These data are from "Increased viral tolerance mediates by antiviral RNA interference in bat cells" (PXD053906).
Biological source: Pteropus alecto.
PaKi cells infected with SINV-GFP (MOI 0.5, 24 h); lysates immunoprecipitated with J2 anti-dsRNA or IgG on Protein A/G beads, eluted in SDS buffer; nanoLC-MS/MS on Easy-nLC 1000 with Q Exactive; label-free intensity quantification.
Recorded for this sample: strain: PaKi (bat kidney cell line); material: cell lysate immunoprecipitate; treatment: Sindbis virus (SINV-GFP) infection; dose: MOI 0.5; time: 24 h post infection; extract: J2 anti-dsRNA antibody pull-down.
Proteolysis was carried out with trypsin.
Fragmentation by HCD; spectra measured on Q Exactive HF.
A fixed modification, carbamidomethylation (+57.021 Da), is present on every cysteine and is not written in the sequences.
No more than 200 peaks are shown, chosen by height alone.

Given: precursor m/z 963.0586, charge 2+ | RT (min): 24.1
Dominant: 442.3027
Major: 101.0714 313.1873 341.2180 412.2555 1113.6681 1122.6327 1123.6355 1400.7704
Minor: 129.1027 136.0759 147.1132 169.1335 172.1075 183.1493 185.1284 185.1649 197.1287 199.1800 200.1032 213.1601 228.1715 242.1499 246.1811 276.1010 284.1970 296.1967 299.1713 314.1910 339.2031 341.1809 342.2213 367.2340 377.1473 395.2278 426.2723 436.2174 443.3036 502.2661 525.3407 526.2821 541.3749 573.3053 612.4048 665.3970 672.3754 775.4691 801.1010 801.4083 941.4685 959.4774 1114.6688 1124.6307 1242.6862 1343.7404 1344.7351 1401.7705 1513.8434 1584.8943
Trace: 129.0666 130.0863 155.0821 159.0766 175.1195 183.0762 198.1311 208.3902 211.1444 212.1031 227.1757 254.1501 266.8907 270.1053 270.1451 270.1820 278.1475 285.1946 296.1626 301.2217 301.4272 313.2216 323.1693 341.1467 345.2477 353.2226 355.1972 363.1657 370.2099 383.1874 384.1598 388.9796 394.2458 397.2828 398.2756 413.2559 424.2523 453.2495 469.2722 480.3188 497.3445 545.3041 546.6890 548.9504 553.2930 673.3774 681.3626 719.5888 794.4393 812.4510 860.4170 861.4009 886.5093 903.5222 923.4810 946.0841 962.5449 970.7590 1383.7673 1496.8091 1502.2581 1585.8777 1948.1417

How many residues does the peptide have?
Number of residues: 18.

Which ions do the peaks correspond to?
immonium Q at 101.0714; y1-H2O+ at 129.1027; y1-NH3+ at 130.0863; immonium Y at 136.0759; y1+ at 147.1132; internal-GT at 159.0766; internal-VP-CO at 169.1335; internal-QA-CO at 172.1075; internal-PI-CO at 183.1493; internal-AL at 185.1284; a2+ at 185.1649; internal-VP at 197.1287; internal-VP iso1 at 198.1311; internal-QA at 200.1032; internal-PI at 211.1444; b2+ at 213.1601; y2-H2O+ at 228.1715; internal-LQ at 242.1499; y2+ at 246.1811; internal-VPV at 296.1967; internal-LQA at 313.1873; a3+ at 313.2216; internal-LQA iso1 at 314.1910; internal-PIQ at 339.2031; b3+ at 341.2180; b3+ iso1 at 342.2213; y3+ at 345.2477; internal-QYA at 363.1657; internal-AVPV at 367.2340; internal-QALG at 370.2099; b4-H2O+ at 394.2458; b4-NH3+ at 395.2278; b4+ at 412.2555; b4+ iso1 at 413.2559; internal-LQAL at 426.2723; y4+ at 442.3027; y4+ iso1 at 443.3036; a5+ at 497.3445; internal-PIQY at 502.2661; b5+ at 525.3407; y5+ at 541.3749; internal-PIQYA at 573.3053; y6+ at 612.4048; b7-H2O+ at 665.3970; y12++ at 672.3754; y7+ at 775.4691; b8-H2O+ at 794.4393; b8+ at 812.4510; y8-NH3+ at 886.5093; y8+ at 903.5222; y10+ at 1113.6681; y10+ iso1 at 1114.6688; y11+ at 1242.6862; y12+ at 1343.7404; y12+ iso1 at 1344.7351; y13-NH3+ at 1383.7673; y13+ at 1400.7704; y13+ iso1 at 1401.7705; y14-NH3+ at 1496.8091; y14+ at 1513.8434; y15+ at 1584.8943

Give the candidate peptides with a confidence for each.
VLQALGTEPIQYAVPVVK (prob. 0.99)

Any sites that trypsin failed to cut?
No.

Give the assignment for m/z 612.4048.
The m/z 612.4048 peak is y6+, meaning the last 6 residues (AVPVVK), charge 1+.